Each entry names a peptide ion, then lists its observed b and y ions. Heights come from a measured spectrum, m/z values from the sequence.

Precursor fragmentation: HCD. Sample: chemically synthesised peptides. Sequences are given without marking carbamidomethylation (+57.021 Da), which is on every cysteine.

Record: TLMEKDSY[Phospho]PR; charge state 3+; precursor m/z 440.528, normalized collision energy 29
175.12|7[y1] 215.14|27[b2] 272.17|24[y2]
423.18|67[y6++] 487.70|18[y7++] 515.20|7[y3]
553.22|100[y8++] 602.23|59[y4] 609.76|19[y9++]
717.26|93[y5] 845.36|48[y6] 974.40|15[y7]

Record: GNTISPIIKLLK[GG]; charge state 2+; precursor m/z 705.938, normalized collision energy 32
172.07|21[b2] 261.16|36[y1] 273.12|77[b3]
374.24|17[y2] 386.20|9[b4] 469.82|13[y7++]
473.24|10[b5] 487.32|8[y3] 513.34|7[y8++]
615.42|35[y4] 683.37|2[b7] 728.50|24[y5]
796.46|2[b8] 841.59|9[y6] 938.64|100[y7]
1025.67|86[y8] 1037.64|7[b10] 1138.76|10[y9]
1150.72|7[b11] 1239.80|2[y10]

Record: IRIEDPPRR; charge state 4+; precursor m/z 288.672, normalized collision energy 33
175.12|21[y1] 214.64|14[y3++] 263.17|100[y4++]
270.19|14[b2] 383.28|2[b3] 428.27|20[y3]
512.32|1[b4] 525.33|1[y4]

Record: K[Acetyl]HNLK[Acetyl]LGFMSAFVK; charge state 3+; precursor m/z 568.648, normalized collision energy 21
147.11|6[y1] 246.18|3[y2] 308.17|1[b2]
341.68|7[y6++] 353.21|88[b5++] 393.25|4[y3]
409.75|39[b6++] 415.22|19[y7++] 438.26|51[b7++]
443.73|10[y8++] 464.29|7[y4] 500.27|15[y9++]
511.79|38[b8++] 535.30|6[b4] 551.32|42[y5]
577.31|8[b9++] 585.32|7[y10++] 620.83|3[b10++]
656.35|2[b11++] 682.36|65[y6] 705.40|65[b5]
729.88|3[b12++] 779.42|2[b13++] 818.49|22[b6]
829.43|40[y7] 875.51|25[b7] 886.45|100[y8]
999.53|36[y9] 1022.58|11[b8]

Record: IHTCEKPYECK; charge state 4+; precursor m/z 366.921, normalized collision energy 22
147.11|9[y1] 251.15|31[b2] 307.14|60[y2]
348.65|11[y5++] 352.20|12[b3] 385.19|3[b6++]
405.51|19[y9+++] 412.70|17[y6++] 433.71|27[b7++]
436.19|17[y3] 451.20|100[y10+++] 477.22|13[y7++]
512.23|8[b4] 515.24|55[b8++] 557.24|4[y8++]
599.25|4[y4] 641.27|11[b5] 696.30|22[y5]

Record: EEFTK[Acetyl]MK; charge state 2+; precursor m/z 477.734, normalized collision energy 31
147.11|18[y1] 259.09|12[b2] 275.16|2[y4++]
278.15|41[y2] 348.69|12[y5++] 448.26|69[y3]
549.31|100[y4] 696.37|71[y5] 825.42|6[y6]

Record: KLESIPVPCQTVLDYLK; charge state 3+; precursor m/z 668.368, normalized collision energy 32
147.11|27[y1] 242.19|8[b2] 260.20|20[y2]
286.18|2[b5++] 334.70|8[b6++] 371.23|8[b3]
423.26|21[y3] 458.26|8[b4] 538.29|24[y4]
570.29|7[y9++] 571.34|100[b5] 618.82|84[y10++]
651.37|30[y5] 750.44|22[y6] 767.47|74[b7]
851.49|25[y7] 979.55|18[y8] 1139.58|16[y9]
1236.63|30[y10]

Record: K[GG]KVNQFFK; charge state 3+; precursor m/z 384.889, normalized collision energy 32
147.11|100[y1] 186.12|11[b2++] 294.18|67[y2]
342.18|8[y5++] 441.25|52[y3] 455.76|10[y7++]
569.31|16[y4] 683.35|23[y5] 782.42|45[y6]
910.51|37[y7]